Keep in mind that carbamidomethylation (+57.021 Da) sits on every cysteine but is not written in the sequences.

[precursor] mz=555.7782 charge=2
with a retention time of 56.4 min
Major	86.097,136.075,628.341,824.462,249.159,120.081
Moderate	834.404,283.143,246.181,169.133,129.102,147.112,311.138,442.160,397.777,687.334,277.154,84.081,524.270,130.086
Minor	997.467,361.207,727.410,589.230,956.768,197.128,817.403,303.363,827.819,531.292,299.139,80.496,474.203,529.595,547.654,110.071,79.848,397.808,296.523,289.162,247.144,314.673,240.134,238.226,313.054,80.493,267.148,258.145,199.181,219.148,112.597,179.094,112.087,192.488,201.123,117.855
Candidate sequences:
  LYFYYDVK (99%)
Modifications: none
Calculated mass: 1109.5433 Da
Precursor mass error: -1.4 ppm
Backbone bonds with an ion: 7 of 7
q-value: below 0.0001
From protein: Putative merlin/moesin/ezrin/radixin (G4VND1)
Explained peaks:
m/z 86.10: imm. L/I
m/z 136.08: imm. Y
m/z 249.16: a2
m/z 120.08: imm. F
m/z 834.40: y6
m/z 283.14: internal YF-28
m/z 246.18: y2
m/z 129.10: y1-18
m/z 147.11: y1
m/z 311.14: internal YF
m/z 442.16: internal YYD
m/z 687.33: y5
m/z 277.15: b2
m/z 84.08: imm. K-17
m/z 524.27: y4
m/z 130.09: y1-17
m/z 997.47: y7
m/z 361.21: y3
m/z 589.23: internal FYYD
m/z 474.20: internal YFY

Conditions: The biological source of the sample is Schistosoma mansoni. Recorded for this sample: material: esophageal fragment of adult worm; time: adult, 45 days after mouse infection. The peptides come from proteins digested with trypsin. Tandem mass spectra were obtained on Q Exactive HF.